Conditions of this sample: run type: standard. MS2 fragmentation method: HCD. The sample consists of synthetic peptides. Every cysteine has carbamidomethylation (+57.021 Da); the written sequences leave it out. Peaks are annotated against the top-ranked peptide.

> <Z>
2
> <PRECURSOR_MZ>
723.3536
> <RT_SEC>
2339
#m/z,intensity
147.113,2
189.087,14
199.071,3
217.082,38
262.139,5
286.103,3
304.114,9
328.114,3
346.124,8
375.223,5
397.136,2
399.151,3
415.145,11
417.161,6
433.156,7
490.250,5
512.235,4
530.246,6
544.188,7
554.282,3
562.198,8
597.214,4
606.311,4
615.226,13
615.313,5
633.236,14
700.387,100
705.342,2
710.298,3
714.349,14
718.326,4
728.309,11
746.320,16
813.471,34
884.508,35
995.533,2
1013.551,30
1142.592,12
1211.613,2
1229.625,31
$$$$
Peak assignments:
y1: 147.113
y2: 262.139
y3: 375.223
y4: 490.250
y6: 700.387
y7: 813.471
y8: 884.508
y9: 1013.551
y10: 1142.592
y11: 1229.625
y11^2+: 615.313
b2: 217.082
b3: 304.114
b4: 433.156
b5: 562.198
b6: 633.236
b7: 746.320
y9-H2O: 995.533
y11-H2O: 1211.613
y11-H2O^2+: 606.311
b2-H2O: 199.071
b3-H2O: 286.103
b4-H2O: 415.145
b5-H2O: 544.188
b6-H2O: 615.226
b7-H2O: 728.309
a2: 189.087
a7: 718.326
parent-H2O^2+: 714.349
int(ESE-H2O): 328.114
int(ESE): 346.124
int(SEEA): 417.161
int(PLDLD): 554.282
Proposed peptide: SESEEALPLDLDK - 0.99
PTMs: none; Formula: C61H100N14O26; Precursor error: -0.5 ppm; Share of listed intensity explained: 95%; Measured neutral mass: 1444.693 Da